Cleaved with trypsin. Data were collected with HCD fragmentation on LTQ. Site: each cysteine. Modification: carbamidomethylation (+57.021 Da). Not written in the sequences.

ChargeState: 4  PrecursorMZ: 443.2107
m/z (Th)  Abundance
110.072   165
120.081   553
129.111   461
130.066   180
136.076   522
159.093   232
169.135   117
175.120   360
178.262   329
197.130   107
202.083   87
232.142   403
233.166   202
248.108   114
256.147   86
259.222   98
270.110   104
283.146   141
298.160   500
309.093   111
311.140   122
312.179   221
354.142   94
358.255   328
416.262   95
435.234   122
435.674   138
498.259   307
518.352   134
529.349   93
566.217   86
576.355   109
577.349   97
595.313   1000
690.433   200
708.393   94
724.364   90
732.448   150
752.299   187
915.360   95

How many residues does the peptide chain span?
The peptide is 13 residues long.

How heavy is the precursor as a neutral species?
Multiplying (m/z − 1.00728) by 4 gives a neutral mass of 1768.814 Da.

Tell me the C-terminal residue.
Arginine (R)

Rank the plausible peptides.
{"CPHGNWYFLPWHR": 0.99}

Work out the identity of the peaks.
175.120 = y1 +R, 312.179 = y2 +H, 498.259 = y3 +W, 595.313 = y4 +P, 298.160 = y4++, 708.393 = y5 +L, 566.217 = b5, 752.299 = b6 +W, 915.360 = b7 +Y, 283.146 = int YF-CO, 311.140 = int YF, 110.072 = H immonium, 120.081 = F immonium, 136.076 = Y immonium, 159.093 = W immonium

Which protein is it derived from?
Monophenol monooxygenase protein (RHE_PD00076, Q8KIL0), residues 195 to 207.

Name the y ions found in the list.
y1, y2, y3, y4 and y5.